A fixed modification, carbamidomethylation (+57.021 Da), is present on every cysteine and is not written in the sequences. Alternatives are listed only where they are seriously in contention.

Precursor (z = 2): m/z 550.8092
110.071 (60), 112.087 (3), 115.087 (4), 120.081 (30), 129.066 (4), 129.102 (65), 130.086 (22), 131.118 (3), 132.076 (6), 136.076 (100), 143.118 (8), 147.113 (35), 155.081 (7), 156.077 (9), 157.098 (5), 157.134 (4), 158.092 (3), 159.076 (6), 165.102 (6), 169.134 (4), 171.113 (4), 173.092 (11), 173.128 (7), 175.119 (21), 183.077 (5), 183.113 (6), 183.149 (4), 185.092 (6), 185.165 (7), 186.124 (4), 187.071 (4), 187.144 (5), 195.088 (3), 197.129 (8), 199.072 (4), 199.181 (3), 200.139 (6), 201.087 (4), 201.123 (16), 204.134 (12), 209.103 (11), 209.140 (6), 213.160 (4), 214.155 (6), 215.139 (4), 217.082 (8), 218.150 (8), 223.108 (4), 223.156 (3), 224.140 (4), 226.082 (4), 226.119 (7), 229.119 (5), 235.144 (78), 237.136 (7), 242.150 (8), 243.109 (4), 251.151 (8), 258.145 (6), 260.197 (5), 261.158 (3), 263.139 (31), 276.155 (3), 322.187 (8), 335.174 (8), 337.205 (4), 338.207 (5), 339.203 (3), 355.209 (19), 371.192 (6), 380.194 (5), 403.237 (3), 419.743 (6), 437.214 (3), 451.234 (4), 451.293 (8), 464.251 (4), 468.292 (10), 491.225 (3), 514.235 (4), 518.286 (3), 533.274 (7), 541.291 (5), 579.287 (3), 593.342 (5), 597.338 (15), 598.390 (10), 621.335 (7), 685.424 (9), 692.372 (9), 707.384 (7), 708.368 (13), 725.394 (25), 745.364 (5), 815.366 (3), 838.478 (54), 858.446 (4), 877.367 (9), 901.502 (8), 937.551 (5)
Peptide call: YVIQELHAK 0.99
Elemental formula: C51H81N13O14
Error: +1.1 ppm
Explained intensity: 60%
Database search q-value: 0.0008
Termini: one end was not made by the enzyme
Order not fixed by the main ion series: none
Fragment annotation:
mz,ion
110.071,imm. H
129.102,y1-H2O
130.086,y1-NH3
136.076,imm. Y
147.113,y1
185.165,internal VI-CO
200.139,y2-H2O
201.123,y2-NH3
209.103,internal HA
213.160,internal VI
214.155,internal IQ-CO
218.150,y2
223.156,internal LH-CO
235.144,a2
242.150,internal IQ
251.151,internal LH
263.139,b2
322.187,internal LHA
355.209,y3
371.192,internal IQE
380.194,internal ELH
419.743,y7^2
451.234,internal ELHA
468.292,y4
597.338,y5
707.384,y6-H2O
708.368,y6-NH3
725.394,y6
838.478,y7
937.551,y8

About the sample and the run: Proteolysis: trypsin. Mass spectrometer: Orbitrap Exploris 480. Fragmentation method: HCD.